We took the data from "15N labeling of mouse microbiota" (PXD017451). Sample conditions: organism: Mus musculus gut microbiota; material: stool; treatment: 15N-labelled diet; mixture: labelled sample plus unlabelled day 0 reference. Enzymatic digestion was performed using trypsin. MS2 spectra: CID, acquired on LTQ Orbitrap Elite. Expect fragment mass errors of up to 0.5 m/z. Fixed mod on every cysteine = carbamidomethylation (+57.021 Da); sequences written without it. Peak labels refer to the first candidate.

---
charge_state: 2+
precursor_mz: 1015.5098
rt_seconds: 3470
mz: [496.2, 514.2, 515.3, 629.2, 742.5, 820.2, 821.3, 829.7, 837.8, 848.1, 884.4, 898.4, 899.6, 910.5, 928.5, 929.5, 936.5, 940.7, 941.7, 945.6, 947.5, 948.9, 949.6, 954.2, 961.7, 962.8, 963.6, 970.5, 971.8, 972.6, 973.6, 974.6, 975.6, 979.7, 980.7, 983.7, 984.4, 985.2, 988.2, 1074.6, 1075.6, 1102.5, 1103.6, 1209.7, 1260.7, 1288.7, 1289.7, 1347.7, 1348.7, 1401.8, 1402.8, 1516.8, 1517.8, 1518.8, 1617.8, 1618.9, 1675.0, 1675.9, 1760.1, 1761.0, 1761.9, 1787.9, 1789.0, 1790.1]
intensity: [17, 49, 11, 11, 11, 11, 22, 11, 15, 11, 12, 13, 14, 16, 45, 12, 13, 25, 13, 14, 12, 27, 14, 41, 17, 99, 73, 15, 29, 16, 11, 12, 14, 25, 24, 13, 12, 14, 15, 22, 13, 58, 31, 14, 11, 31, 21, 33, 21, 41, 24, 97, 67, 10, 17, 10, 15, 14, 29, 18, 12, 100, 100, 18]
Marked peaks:
m/z 496.2: y5-H2O
m/z 514.2: y5
m/z 515.3: y5 M+1
m/z 629.2: y6
m/z 742.5: y7
m/z 821.3: b8
m/z 848.1: y16(2+)
m/z 898.4: y17(2+)
m/z 910.5: y8-H2O
m/z 928.5: y8
m/z 929.5: y8 M+1
m/z 1074.6: a11
m/z 1102.5: b11
m/z 1103.6: b11 M+1
m/z 1209.7: y11
m/z 1288.7: b12
m/z 1289.7: b12 M+1
m/z 1401.8: b13
m/z 1402.8: b13 M+1
m/z 1516.8: b14
m/z 1517.8: b14 M+1
m/z 1617.8: b15
m/z 1618.9: b15 M+1
m/z 1787.9: b17
m/z 1789.0: b17 M+1
Best candidate: FSTGGTNRPAIWIDTGIHS
Confidence in the match: very strong
Elemental formula: C90H136N26O28 | Theoretical neutral mass: 2029.0017 Da | Mass error: +1.6 ppm | Share of listed intensity explained: 51% | Backbone bonds with an ion: 9 of 18 | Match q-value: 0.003 | Termini: one end was not made by the enzyme